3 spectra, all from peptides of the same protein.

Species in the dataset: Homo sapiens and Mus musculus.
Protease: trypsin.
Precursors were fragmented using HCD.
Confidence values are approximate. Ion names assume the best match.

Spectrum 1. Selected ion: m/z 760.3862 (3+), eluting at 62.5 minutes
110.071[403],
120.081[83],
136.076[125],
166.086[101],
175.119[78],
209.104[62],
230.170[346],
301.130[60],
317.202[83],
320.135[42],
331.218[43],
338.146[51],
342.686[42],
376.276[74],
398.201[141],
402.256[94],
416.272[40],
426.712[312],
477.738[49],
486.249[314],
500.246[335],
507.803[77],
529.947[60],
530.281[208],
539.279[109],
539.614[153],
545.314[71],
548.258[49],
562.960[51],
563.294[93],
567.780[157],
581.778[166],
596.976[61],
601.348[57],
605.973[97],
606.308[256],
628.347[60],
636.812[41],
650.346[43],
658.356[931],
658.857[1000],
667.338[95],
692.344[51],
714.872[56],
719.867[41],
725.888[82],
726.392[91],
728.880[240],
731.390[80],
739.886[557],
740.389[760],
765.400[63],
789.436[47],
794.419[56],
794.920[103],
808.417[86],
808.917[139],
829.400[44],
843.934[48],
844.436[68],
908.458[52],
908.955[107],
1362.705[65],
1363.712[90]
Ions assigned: 166.086 y1 +F, 317.202 b1 +(tmt)-S, 402.256 b3++ +EK(tmt), 507.803 b5++ +PN, 658.356 b7++ +WD, 739.886 b8++ +Y, 808.417 b9++ +H, 843.934 b10++ +A, 908.458 b11++ +E, 320.135 internal HAE-H2O, 338.146 internal HAE, 110.071 H immonium, 120.081 F immonium, 136.076 Y immonium, 230.170 tag ion, 658.857 b7++ M+1, 740.389 b8++ M+1, 808.917 b9++ M+1, 844.436 b10++ M+1, 908.955 b11++ M+1
Putative peptide: (tmt)-SEK(tmt)PNWDYHAEVQAF
Probability correct: 99%

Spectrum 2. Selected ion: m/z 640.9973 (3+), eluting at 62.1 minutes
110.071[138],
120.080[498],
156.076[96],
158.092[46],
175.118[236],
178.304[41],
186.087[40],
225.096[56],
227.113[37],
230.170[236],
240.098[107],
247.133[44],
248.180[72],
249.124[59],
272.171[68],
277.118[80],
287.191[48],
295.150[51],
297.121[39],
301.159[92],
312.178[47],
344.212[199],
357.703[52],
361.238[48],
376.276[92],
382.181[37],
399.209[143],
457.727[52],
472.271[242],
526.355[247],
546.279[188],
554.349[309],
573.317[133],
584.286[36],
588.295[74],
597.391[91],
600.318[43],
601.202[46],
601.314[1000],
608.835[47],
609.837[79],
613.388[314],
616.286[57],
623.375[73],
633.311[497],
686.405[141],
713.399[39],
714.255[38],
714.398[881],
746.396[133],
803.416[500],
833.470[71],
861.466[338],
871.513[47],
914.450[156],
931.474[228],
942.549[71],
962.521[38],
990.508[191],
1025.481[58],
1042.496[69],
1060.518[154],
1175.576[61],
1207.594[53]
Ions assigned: 175.118 y1 +R, 312.178 y2 +H, 399.209 y3 +S, 546.279 y4 +F, 633.311 y5 +S, 746.396 y6 +L, 803.416 y7 +G, 931.474 y8 +Q, 1060.518 y9 +E, 1207.594 y10 +F, 344.212 b1 +(tmt)-N, 472.271 b2 +Q, 601.314 b3 +E, 714.398 b4 +L, 861.466 b5 +F, 990.508 b6 +E, 158.092 y1-NH3, 295.150 y2-NH3, 382.181 y3-NH3, 616.286 y5-NH3, 914.450 y8-NH3, 457.727 y8-NH3++, 1042.496 y9-H2O, 584.286 b3-NH3, 573.317 a3, 686.405 a4, 833.470 a5, 962.521 a6, 186.087 internal QG, 225.096 internal SH, 249.124 internal FE-CO, 277.118 internal FE, 110.071 H immonium, 120.080 F immonium, 230.170 tag ion
Putative peptide: (tmt)-NQELFEQGLSFSHR
Probability correct: 99%

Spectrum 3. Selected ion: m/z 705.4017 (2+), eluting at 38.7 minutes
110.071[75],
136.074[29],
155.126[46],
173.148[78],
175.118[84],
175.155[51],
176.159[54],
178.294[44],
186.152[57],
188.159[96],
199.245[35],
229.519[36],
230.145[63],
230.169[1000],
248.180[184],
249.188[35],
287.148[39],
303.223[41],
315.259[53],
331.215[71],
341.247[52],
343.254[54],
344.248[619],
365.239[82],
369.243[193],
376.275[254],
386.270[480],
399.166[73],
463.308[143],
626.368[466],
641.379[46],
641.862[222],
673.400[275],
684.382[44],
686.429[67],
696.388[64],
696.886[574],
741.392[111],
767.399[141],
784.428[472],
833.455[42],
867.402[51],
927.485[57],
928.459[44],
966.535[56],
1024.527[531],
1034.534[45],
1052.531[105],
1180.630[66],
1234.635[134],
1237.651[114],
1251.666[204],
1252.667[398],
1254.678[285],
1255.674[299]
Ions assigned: 376.275 y1 +K(tmt), 463.308 y2 +S, 626.368 y3 +Y, 741.392 y4 +D, 1024.527 y6 +PW, 386.270 b1 +(tmt)-R, 784.428 b4 +PWD, 1034.534 b6 +YS, 767.399 b4-NH3, 696.388 precursor-H2O++, 696.886 precursor-NH3++, 399.166 internal PWD, 136.074 Y immonium, 230.169 tag ion
Putative peptide: (tmt)-RPWDYSK(tmt)
Probability correct: 99%

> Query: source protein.
Large ribosomal subunit protein mL44 (Mrpl44, Q9CY73, Mus musculus).

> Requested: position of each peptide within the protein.
SEKPNWDYHAEVQAF (61-75), NQELFEQGLSFSHR (122-135), RPWDYSK (312-318).

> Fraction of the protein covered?
The peptides cover 36 of the 333 residues, i.e. 11%.